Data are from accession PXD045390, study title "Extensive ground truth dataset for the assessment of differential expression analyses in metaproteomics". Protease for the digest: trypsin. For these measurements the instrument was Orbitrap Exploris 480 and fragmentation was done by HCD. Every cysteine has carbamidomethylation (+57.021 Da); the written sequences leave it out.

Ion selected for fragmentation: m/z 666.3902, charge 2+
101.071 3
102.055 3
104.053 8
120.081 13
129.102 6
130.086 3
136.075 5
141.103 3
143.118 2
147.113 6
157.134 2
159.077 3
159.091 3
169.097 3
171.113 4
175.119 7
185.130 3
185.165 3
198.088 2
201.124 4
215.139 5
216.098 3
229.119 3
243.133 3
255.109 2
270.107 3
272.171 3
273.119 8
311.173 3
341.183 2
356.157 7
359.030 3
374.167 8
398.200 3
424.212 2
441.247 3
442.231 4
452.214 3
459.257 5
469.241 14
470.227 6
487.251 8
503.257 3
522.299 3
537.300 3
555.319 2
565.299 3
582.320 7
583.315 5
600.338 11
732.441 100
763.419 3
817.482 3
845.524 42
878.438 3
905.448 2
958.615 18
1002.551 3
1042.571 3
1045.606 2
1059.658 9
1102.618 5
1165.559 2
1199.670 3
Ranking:
1) TGNTLLPISFLR, 99%
Modifications: none | Monoisotopic mass: 1330.7609 Da | Matched intensity: 68% | Backbone bonds with an ion: 7 of 11 | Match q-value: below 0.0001
Explained peaks:
101.071 3 ?
102.055 3 ?
104.053 8 ?
120.081 13 immonium F
129.102 6 ?
130.086 3 ?
136.075 5 ?
141.103 3 ?
143.118 2 ?
147.113 6 ?
157.134 2 ?
159.077 3 b2
159.091 3 ?
169.097 3 ?
171.113 4 ?
175.119 7 y1
185.130 3 ?
185.165 3 ?
198.088 2 int NT-H2O
201.124 4 int IS
215.139 5 int TL
216.098 3 int NT
229.119 3 ?
243.133 3 ?
255.109 2 b3-H2O
270.107 3 ?
272.171 3 ?
273.119 8 b3
311.173 3 ?
341.183 2 ?
356.157 7 b4-H2O
359.030 3 ?
374.167 8 b4
398.200 3 ?
424.212 2 ?
441.247 3 ?
442.231 4 ?
452.214 3 ?
459.257 5 a5
469.241 14 b5-H2O
470.227 6 b5-NH3
487.251 8 b5
503.257 3 ?
522.299 3 y4
537.300 3 ?
555.319 2 ?
565.299 3 ?
582.320 7 b6-H2O
583.315 5 ?
600.338 11 b6
732.441 100 y6
763.419 3 ?
817.482 3 ?
845.524 42 y7
878.438 3 ?
905.448 2 ?
958.615 18 y8
1002.551 3 ?
1042.571 3 ?
1045.606 2 ?
1059.658 9 y9
1102.618 5 ?
1165.559 2 ?
1199.670 3 ?